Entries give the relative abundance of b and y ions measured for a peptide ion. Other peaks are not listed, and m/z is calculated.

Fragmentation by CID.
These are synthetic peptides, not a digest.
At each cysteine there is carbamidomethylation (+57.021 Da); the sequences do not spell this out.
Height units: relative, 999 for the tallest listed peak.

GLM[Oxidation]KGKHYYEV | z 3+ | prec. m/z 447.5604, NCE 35
171.113,42 [b2]
247.129,11 [y2]
252.136,1 [b5++]
316.183,3 [b6++]
318.148,15 [b3]
384.713,27 [b7++]
410.192,34 [y3]
466.245,57 [b8++]
503.265,8 [b5]
512.267,17 [y8++]
547.776,185 [b9++]
573.255,17 [y4]
585.784,155 [y9++]
612.298,999 [b10++]
631.360,12 [b6]
642.326,2 [y10++]
710.314,15 [y5]
768.419,1 [b7]
895.431,2 [y7]
931.482,3 [b8]
1023.526,1 [y8]

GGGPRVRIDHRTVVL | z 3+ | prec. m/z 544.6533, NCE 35
172.072,1 [b3]
213.116,2 [b5++]
231.170,8 [y2]
262.651,2 [b6++]
269.124,4 [b4]
294.197,6 [y5++]
330.239,1 [y3]
340.701,32 [b7++]
362.727,5 [y6++]
397.243,11 [b8++]
420.240,17 [y7++]
425.226,15 [b5]
431.286,7 [y4]
454.757,999 [b9++]
523.286,27 [b10++]
524.294,19 [b6]
554.833,3 [y9++]
587.388,8 [y5]
601.337,7 [b11++]
604.367,8 [y10++]
651.861,3 [b12++]
680.395,7 [b7]
682.418,3 [y11++]
701.395,17 [b13++]
724.446,385 [y6]
730.944,5 [y12++]
750.929,29 [b14++]
759.455,8 [y13++]
793.479,6 [b8]
839.473,6 [y7]
908.506,5 [b9]
952.557,3 [y8]
1108.659,1 [y9]

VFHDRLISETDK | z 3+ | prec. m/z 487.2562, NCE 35
147.113,12 [y1]
182.097,1 [y3++]
246.619,1 [y4++]
247.144,51 [b2]
262.140,7 [y2]
290.135,2 [y5++]
328.169,18 [b5++]
346.677,3 [y6++]
363.187,26 [y3]
384.203,72 [b3]
384.711,72 [b6++]
403.219,25 [y7++]
441.253,96 [b7++]
481.269,80 [y8++]
492.230,5 [y4]
499.230,11 [b4]
538.783,155 [y9++]
549.291,17 [b9++]
579.262,89 [y5]
599.814,22 [b10++]
607.312,999 [y10++]
655.331,4 [b5]
657.328,105 [b11++]
680.846,211 [y11++]
692.346,19 [y6]
768.415,19 [b6]
805.430,5 [y7]
881.499,17 [b7]
961.531,5 [y8]
968.531,1 [b8]
1076.558,1 [y9]
1097.574,1 [b9]
1198.621,1 [b10]

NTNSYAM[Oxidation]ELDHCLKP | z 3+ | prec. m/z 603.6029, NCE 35
179.128,1 [y3++]
216.098,47 [b2]
244.166,10 [y2]
259.144,2 [y4++]
327.673,15 [y5++]
330.141,7 [b3]
357.250,6 [y3]
385.187,7 [y6++]
417.173,19 [b4]
441.729,11 [y7++]
506.250,15 [y8++]
517.280,11 [y4]
579.768,52 [y9++]
580.236,52 [b5]
615.286,122 [y10++]
646.764,6 [b11++]
654.339,14 [y5]
696.818,174 [y11++]
740.334,359 [y12++]
769.366,29 [y6]
783.322,27 [b13++]
797.355,999 [y13++]
847.879,110 [y14++]
882.450,2 [y7]
927.351,3 [b8]
1011.493,2 [y8]
1040.435,2 [b9]
1155.462,1 [b10]
1229.565,1 [y10]
1452.552,1 [b12]
1565.636,8 [b13]

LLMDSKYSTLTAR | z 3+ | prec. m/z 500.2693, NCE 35
174.106,1 [y3++]
175.119,4 [y1]
227.175,159 [b2]
230.648,5 [y4++]
246.156,8 [y2]
281.171,4 [y5++]
324.687,4 [y6++]
344.689,4 [b6++]
347.204,66 [y3]
358.216,23 [b3]
406.219,5 [y7++]
426.220,9 [b7++]
460.288,45 [y4]
469.736,20 [b8++]
473.243,28 [b4]
513.783,78 [y9++]
520.260,14 [b9++]
560.275,10 [b5]
561.336,24 [y5]
571.296,177 [y10++]
576.802,25 [b10++]
636.816,999 [y11++]
648.367,15 [y6]
662.844,9 [b12++]
688.370,6 [b6]
693.358,112 [y12++]
811.431,8 [y7]
851.433,7 [b7]
938.465,4 [b8]
939.526,4 [y8]
1026.558,1 [y9]
1039.513,6 [b9]
1141.585,1 [y10]
1152.597,1 [b10]

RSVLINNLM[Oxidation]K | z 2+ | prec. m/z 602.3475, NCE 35
244.140,36 [b2]
285.192,21 [b5++]
294.148,261 [y2]
318.163,5 [y5++]
342.214,88 [b6++]
343.209,128 [b3]
399.235,222 [b7++]
407.232,97 [y3]
431.247,44 [y7++]
455.777,157 [b8++]
456.293,356 [b4]
521.275,141 [y4]
524.297,33 [y9++]
529.295,87 [b9++]
635.318,190 [y5]
683.420,279 [b6]
748.402,99 [y6]
797.463,682 [b7]
861.486,72 [y7]
910.547,999 [b8]
960.555,26 [y8]
1047.587,106 [y9]
1057.582,423 [b9]

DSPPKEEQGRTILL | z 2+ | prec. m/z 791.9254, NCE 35
245.186,4 [y2]
300.119,4 [b3]
358.270,3 [y3]
392.180,1 [b7++]
397.172,6 [b4]
456.209,1 [b8++]
459.318,3 [y4]
465.274,11 [y8++]
525.267,4 [b5]
593.843,5 [y10++]
613.294,14 [b11++]
615.419,8 [y5]
642.370,77 [y11++]
654.309,15 [b6]
669.836,74 [b12++]
672.440,28 [y6]
690.896,751 [y12++]
726.378,113 [b13++]
734.412,999 [y13++]
783.352,163 [b7]
800.499,29 [y7]
911.411,9 [b8]
929.541,48 [y8]
968.432,4 [b9]
1058.584,56 [y9]
1124.533,4 [b10]
1186.679,15 [y10]
1225.581,3 [b11]
1283.732,48 [y11]
1338.665,5 [b12]
1380.785,3 [y12]
1451.749,1 [b13]

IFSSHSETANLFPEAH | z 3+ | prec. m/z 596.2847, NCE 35
178.582,1 [y3++]
227.108,110 [y4++]
227.114,110 [y2]
261.160,44 [b2]
300.642,45 [y5++]
330.161,3 [b6++]
348.192,7 [b3]
356.156,33 [y3]
357.184,19 [y6++]
394.682,3 [b7++]
414.206,52 [y7++]
435.224,19 [b4]
445.206,49 [b8++]
449.725,13 [y8++]
453.209,999 [y4]
480.725,48 [b9++]
500.248,17 [y9++]
537.746,406 [b10++]
564.770,13 [y10++]
572.283,54 [b5]
600.278,70 [y5]
608.286,5 [y11++]
659.315,414 [b6]
667.822,483 [b12++]
676.815,10 [y12++]
713.362,148 [y6]
716.349,6 [b13++]
720.331,9 [y13++]
763.847,350 [y14++]
780.870,21 [b14++]
788.357,32 [b7]
816.389,16 [b15++]
827.405,132 [y7]
837.381,58 [y15++]
889.405,32 [b8]
898.442,10 [y8]
960.442,97 [b9]
999.489,4 [y9]
1074.485,102 [b10]
1128.532,1 [y10]
1187.569,58 [b11]
1215.564,1 [y11]
1334.638,14 [b12]

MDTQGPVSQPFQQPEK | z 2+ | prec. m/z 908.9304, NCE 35
276.155,4 [y2]
348.122,8 [b3]
373.208,226 [y3]
476.181,58 [b4]
501.256,72 [y8++]
501.267,72 [y4]
533.202,51 [b5]
544.772,4 [y9++]
629.325,64 [y5]
630.255,11 [b6]
642.833,26 [y11++]
671.344,39 [y12++]
729.324,150 [b7]
735.373,95 [y13++]
776.394,56 [y6]
785.897,145 [y14++]
816.356,93 [b8]
843.410,17 [y15++]
873.446,999 [y7]
944.414,294 [b9]
1001.505,155 [y8]
1041.467,9 [b10]
1088.537,500 [y9]
1187.605,15 [y10]
1188.535,55 [b11]
1284.658,330 [y11]
1316.594,155 [b12]
1341.680,415 [y12]
1444.653,335 [b13]
1469.738,7 [y13]
1541.705,3 [b14]
1670.748,50 [b15]
1685.813,1 [y15]

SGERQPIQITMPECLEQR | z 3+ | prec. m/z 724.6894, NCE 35
273.156,4 [y4++]
274.103,10 [b3]
303.178,15 [y2]
328.162,8 [b6++]
353.171,8 [y5++]
384.704,12 [b7++]
430.204,4 [b4]
432.220,44 [y3]
448.733,41 [b8++]
466.219,330 [y7++]
505.275,114 [b9++]
531.739,117 [y8++]
545.304,25 [y4]
555.799,388 [b10++]
558.263,33 [b5]
582.263,34 [y9++]
621.319,441 [b11++]
638.805,45 [y10++]
655.316,14 [b6]
669.845,26 [b12++]
702.834,66 [y11++]
705.335,56 [y5]
734.367,7 [b13++]
759.376,4 [y12++]
768.400,55 [b7]
807.903,13 [y13++]
814.382,22 [b14++]
834.377,31 [y6]
870.924,34 [b15++]
871.932,14 [y14++]
896.458,46 [b8]
931.430,999 [y7]
935.445,44 [b16++]
949.982,14 [y15++]
999.475,26 [b17++]
1009.543,31 [b9]
1014.504,7 [y16++]
1043.014,3 [y17++]
1062.471,108 [y8]
1110.590,42 [b10]
1163.518,57 [y9]
1241.631,116 [b11]
1276.602,19 [y10]
1338.683,1 [b12]
1404.661,2 [y11]

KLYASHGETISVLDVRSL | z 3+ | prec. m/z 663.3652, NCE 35
188.121,4 [y3++]
203.128,3 [b3++]
219.134,66 [y2]
237.655,19 [y4++]
242.186,64 [b2]
282.163,2 [b5++]
295.169,52 [y5++]
375.235,43 [y3]
379.203,14 [b7++]
401.245,74 [y7++]
405.250,28 [b3]
443.725,47 [b8++]
474.303,605 [y4]
476.287,117 [b4]
494.248,281 [b9++]
501.303,53 [y9++]
550.790,759 [b10++]
551.827,323 [y10++]
563.319,164 [b5]
589.330,996 [y5]
594.306,496 [b11++]
616.348,107 [y11++]
643.841,999 [b12++]
644.859,903 [y12++]
700.378,682 [b6]
700.383,682 [b13++]
702.414,873 [y6]
713.388,124 [y13++]
756.904,95 [y14++]
757.896,818 [b14++]
792.423,490 [y15++]
801.483,323 [y7]
807.430,147 [b15++]
873.955,323 [y16++]
885.481,358 [b16++]
886.442,169 [b8]
888.515,706 [y8]
928.997,690 [b17++]
930.497,939 [y17++]
987.489,27 [b9]
1001.599,86 [y9]
1100.573,69 [b10]
1102.647,25 [y10]
1187.605,40 [b11]
1231.689,6 [y11]
1286.674,8 [b12]
1512.802,3 [y14]
1514.785,4 [b14]

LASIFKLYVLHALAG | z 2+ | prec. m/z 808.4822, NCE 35
260.160,4 [y3]
272.160,10 [b3]
331.198,6 [y4]
385.245,999 [b4]
422.240,4 [y8++]
468.257,54 [y5]
518.315,2 [b9++]
532.313,18 [b5]
542.829,4 [y10++]
581.341,44 [y6]
616.364,8 [y11++]
643.387,170 [b11++]
660.408,20 [b6]
672.906,31 [y12++]
678.906,424 [b12++]
716.422,69 [y13++]
735.448,602 [b13++]
770.966,659 [b14++]
773.492,70 [b7]
843.472,21 [y8]
936.555,47 [b8]
956.556,34 [y9]
1035.624,88 [b9]
1084.651,19 [y10]
1148.708,83 [b10]
1231.720,31 [y11]
1285.767,30 [b11]
1344.804,2 [y12]
1356.804,18 [b12]
1431.836,1 [y13]
1469.888,4 [b13]
1502.873,1 [y14]

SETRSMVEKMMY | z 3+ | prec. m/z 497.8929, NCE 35
182.081,321 [y1]
217.082,177 [b2]
281.135,9 [b5++]
313.122,38 [y2]
318.130,18 [b3]
346.655,100 [b6++]
351.153,24 [y5++]
396.189,157 [b7++]
400.688,191 [y6++]
444.162,22 [y3]
460.711,43 [b8++]
466.208,31 [y7++]
474.231,54 [b4]
509.724,15 [y8++]
524.758,19 [b9++]
561.263,22 [b5]
572.257,90 [y4]
587.774,51 [y9++]
590.278,75 [b10++]
655.799,999 [b11++]
692.303,165 [b6]
701.300,387 [y5]
791.372,67 [b7]
800.368,185 [y6]
920.414,42 [b8]
931.409,2 [y7]
1018.441,2 [y8]
1048.509,3 [b9]
1179.550,1 [b10]